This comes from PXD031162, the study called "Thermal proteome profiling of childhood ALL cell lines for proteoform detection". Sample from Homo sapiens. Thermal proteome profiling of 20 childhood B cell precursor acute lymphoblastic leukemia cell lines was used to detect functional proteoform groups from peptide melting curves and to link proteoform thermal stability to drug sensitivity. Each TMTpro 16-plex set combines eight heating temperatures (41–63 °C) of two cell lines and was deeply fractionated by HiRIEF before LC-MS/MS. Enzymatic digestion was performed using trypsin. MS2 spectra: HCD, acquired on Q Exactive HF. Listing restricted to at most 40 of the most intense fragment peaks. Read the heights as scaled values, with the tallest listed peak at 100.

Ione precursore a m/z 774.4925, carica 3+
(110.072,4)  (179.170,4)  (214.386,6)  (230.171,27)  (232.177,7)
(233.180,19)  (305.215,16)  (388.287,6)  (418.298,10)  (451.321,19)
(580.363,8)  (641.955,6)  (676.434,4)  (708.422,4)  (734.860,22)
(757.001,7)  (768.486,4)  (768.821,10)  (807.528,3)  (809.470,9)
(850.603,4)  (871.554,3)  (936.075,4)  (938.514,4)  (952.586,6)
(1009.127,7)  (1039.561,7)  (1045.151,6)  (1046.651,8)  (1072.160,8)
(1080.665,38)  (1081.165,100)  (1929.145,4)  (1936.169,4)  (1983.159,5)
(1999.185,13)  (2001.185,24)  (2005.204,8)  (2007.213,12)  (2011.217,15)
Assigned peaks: cleaved tag = 305.215, b1 = 418.298, y1 = 451.321, y2 = 580.363, b3^2+ = 641.955, y3 = 708.422, b5^2+ = 757.001, parent-18^3+ = 768.486, parent-17^3+ = 768.821, b6^2+ = 807.528, y4 = 809.470, b2 = 850.603, b7^2+ = 871.554, b8^2+ = 936.075, y5 = 938.514, y8^2+ = 952.586, y6 = 1039.561
Sequences that fit:
1. [TMTpro]-LK[TMTpro]K[TMTpro]TETQEK[TMTpro], probability 0.99
Mods: a TMTpro tag on the N-terminus, a TMTpro tag on K2, a TMTpro tag on K3 and a TMTpro tag on K9 | Backbone bonds with an ion: 8 of 8 | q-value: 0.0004 | Order not fixed by the main ion series: none